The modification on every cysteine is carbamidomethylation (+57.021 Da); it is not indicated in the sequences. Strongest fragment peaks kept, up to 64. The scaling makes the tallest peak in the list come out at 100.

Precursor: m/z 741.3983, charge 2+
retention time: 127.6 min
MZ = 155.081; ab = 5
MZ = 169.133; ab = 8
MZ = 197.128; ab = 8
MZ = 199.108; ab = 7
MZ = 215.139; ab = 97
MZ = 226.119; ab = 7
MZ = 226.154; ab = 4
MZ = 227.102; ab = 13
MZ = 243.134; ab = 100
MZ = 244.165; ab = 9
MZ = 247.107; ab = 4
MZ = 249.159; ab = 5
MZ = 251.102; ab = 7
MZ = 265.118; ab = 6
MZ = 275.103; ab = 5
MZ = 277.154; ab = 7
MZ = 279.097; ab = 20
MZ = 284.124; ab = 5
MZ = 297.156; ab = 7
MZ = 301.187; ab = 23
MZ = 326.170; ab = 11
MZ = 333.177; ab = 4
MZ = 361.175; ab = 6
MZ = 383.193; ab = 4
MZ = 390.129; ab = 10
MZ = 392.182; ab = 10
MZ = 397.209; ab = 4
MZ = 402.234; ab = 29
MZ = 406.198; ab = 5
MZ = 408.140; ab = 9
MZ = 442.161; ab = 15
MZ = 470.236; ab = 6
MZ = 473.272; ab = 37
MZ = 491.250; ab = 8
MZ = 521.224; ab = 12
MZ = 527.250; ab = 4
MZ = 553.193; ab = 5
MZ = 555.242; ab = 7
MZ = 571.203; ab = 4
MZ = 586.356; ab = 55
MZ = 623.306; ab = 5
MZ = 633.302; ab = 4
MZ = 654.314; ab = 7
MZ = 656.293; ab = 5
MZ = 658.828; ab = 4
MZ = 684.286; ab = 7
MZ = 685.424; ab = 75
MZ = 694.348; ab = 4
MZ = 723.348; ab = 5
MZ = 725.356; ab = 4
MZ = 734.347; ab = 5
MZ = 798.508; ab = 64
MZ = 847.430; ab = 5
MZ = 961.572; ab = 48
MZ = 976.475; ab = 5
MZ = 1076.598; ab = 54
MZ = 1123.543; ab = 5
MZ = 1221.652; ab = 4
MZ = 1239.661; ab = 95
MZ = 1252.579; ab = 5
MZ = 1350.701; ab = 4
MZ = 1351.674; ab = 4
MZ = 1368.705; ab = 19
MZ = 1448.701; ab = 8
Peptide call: IEYDYLVIATGPK - almost certain
Mods: none
Elemental formula: C70H108N14O21
Calculated monoisotopic mass: 1480.7813 Da
Mass error: +0.5 ppm
Backbone bonds with an ion: 11 of 12
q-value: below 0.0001
Source protein: Sulfide-quinone reductase (sqr, O67931)
Residues: 96-108
Peak labels: 244.165 is y2, 301.187 is y3, 402.234 is y4, 473.272 is y5, 586.356 is y6, 685.424 is y7, 798.508 is y8, 961.572 is y9, 1076.598 is y10, 1239.661 is y11, 1368.705 is y12, 243.134 is b2, 406.198 is b3, 521.224 is b4, 684.286 is b5, 226.154 is y2-H2O, 1221.652 is y11-H2O, 1350.701 is y12-H2O, 1351.674 is y12-NH3, 215.139 is a2, 656.293 is a5, 155.081 is int. GP, 249.159 is int. YL-CO, 251.102 is int. YD-CO, 277.154 is int. YL, 279.097 is int. YD, 390.129 is int. EYD-H2O, 392.182 is int. DYL, 408.140 is int. EYD, 442.161 is int. YDY, 491.250 is int. DYLV, 555.242 is int. YDYL, 571.203 is int. EYDY

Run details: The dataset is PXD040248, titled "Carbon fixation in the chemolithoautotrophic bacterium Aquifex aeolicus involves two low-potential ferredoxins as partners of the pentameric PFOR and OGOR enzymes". Sample from Aquifex aeolicus. Sample details: strain: VF5; material: cells; medium: SME mineral medium with thiosulfate under H2/CO2; time: late exponential phase; extract: total protein extract (5% SDS), S-Trap digestion. For digestion, trypsin was used. The fragmentation method was HCD, and the measurements were made on Q Exactive.